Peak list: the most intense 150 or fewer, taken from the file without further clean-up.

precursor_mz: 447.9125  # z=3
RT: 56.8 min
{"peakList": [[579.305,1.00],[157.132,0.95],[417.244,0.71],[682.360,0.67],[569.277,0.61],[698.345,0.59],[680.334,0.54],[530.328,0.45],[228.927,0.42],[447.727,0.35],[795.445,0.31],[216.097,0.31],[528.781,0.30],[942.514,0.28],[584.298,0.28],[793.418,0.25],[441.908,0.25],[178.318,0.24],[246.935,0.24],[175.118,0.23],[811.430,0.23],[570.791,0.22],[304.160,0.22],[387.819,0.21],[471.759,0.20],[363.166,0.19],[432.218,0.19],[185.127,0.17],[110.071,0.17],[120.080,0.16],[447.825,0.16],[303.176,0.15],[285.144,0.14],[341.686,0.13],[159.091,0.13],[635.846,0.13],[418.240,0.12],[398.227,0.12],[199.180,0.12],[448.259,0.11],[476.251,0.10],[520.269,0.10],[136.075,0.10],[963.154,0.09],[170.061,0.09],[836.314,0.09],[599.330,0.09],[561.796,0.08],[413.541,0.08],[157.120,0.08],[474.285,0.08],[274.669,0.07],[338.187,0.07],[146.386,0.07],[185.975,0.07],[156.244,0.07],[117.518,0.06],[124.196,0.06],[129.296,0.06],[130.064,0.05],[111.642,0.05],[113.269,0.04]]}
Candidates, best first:
1) ALTNFLLHEQR (99%)
Elemental formula: C60H96N18O17
Calculated mass: 1340.7201 Da
Error: -3.3 ppm
Intensity explained: 51%
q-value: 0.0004
Measured neutral mass: 1340.716 Da
Order taken from the database: none
What each peak is: {"175.118": "y1", "303.176": "y2", "432.218": "y3", "569.277": "y4", "285.144": "y4^2", "682.360": "y5", "341.686": "y5^2", "795.445": "y6", "398.227": "y6^2", "942.514": "y7", "471.759": "y7^2", "528.781": "y8^2", "579.305": "y9^2", "635.846": "y10^2", "185.127": "b2", "520.269": "y8-NH3^2", "570.791": "y9-NH3^2", "157.132": "a2", "441.908": "parent-H2O^3", "216.097": "int TN", "363.166": "int TNF", "476.251": "int LTNF", "110.071": "immonium H", "120.080": "immonium F"}

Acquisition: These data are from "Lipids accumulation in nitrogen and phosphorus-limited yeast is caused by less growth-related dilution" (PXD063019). Species listed for the study: Yarrowia lipolytica and Rhodotorula toruloides. Conditions of this sample: strain: IFO0880; material: cells; method: label-free data-dependent acquisition, Orbitrap Fusion Lumos. The protease used was trypsin. Peptide fragmentation: HCD.